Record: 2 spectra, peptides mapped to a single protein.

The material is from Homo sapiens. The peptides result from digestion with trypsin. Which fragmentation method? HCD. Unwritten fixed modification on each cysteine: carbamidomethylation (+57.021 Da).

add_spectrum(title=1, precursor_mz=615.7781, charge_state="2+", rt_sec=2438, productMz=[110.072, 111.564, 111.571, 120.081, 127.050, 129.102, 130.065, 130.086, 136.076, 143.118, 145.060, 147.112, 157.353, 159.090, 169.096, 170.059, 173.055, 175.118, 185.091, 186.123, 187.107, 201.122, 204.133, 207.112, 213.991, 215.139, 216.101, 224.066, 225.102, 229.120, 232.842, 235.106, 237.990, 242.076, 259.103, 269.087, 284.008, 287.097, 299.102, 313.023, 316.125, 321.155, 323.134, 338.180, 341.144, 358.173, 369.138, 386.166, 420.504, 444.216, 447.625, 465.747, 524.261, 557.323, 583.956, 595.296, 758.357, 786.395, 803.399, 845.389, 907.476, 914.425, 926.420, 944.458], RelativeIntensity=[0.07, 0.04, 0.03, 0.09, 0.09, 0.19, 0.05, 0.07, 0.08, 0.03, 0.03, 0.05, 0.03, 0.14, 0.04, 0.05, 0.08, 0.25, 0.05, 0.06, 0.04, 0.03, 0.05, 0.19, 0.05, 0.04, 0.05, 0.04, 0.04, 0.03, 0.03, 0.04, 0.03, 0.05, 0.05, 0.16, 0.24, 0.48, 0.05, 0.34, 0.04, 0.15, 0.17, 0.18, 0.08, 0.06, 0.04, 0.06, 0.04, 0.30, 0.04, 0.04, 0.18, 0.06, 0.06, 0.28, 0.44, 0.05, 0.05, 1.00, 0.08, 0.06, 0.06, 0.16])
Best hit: DGNVSYAWYR (0.99)
Peak labels: Y immonium at 136.076, a(2) at 145.060, W immonium at 159.090, internal-VS-H2O at 169.096, b(2) at 173.055, y(1) at 175.118, internal-VS at 187.107, internal-YA-CO at 207.112, internal-YA at 235.106, a(3) at 259.103, b(3)-H2O at 269.087, b(3) at 287.097, y(2)-NH3 at 321.155, y(2) at 338.180, a(4) at 358.173, b(4)-NH3 at 369.138, b(4) at 386.166, y(3) at 524.261, y(4) at 595.296, y(5) at 758.357, y(6) at 845.389, y(7) at 944.458

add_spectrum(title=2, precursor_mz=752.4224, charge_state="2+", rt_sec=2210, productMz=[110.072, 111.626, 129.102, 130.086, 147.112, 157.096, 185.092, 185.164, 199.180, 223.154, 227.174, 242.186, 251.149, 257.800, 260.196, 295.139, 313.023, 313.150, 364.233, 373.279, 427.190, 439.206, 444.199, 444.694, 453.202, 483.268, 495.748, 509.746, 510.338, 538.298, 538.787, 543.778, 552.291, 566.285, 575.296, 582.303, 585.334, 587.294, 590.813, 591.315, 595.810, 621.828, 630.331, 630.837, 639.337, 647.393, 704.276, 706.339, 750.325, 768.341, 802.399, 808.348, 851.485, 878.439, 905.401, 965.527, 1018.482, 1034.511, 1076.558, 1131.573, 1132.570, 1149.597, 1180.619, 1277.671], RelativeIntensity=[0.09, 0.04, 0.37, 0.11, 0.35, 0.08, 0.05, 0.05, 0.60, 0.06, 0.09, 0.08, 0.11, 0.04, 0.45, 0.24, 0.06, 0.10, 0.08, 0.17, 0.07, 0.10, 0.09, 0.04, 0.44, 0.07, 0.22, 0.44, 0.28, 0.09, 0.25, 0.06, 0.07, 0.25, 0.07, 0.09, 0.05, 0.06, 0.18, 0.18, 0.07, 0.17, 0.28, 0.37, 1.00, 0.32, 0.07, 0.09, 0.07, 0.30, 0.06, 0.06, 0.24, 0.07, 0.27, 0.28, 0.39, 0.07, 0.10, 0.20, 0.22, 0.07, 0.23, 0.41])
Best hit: LLPSQNGFHHILK (0.99)
Peak labels: H immonium at 110.072, y(1)-H2O at 129.102, y(1)-NH3 at 130.086, y(1) at 147.112, internal-PS-CO at 157.096, internal-PS at 185.092, a(2) at 199.180, internal-HI-CO at 223.154, b(2) at 227.174, y(2)-H2O at 242.186, internal-HI at 251.149, y(2) at 260.196, internal-PSQ-H2O at 295.139, internal-PSQ at 313.150, internal-HIL at 364.233, y(3) at 373.279, internal-PSQN at 427.190, y(8)²⁺ at 483.268, y(4) at 510.338, y(9)-NH3²⁺ at 538.787, b(10)²⁺ at 566.285, y(10)-NH3²⁺ at 582.303, y(10)²⁺ at 590.813, y(10)²⁺+i at 591.315, y(11)-H2O²⁺ at 630.331, y(11)-H2O²⁺+i at 630.837, y(11)²⁺ at 639.337, y(5) at 647.393, y(7) at 851.485, y(8) at 965.527, y(9)-NH3 at 1076.558, b(10) at 1131.573, b(10)+i at 1132.570, y(10) at 1180.619, y(11) at 1277.671

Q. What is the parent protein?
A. Natural killer cell receptor 2B4 (CD244, Q9BZW8).

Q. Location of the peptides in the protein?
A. LLPSQNGFHHILK (56-68), DGNVSYAWYR (162-171).

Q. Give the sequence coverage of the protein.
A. Out of 370 residues, 23; that is 6%.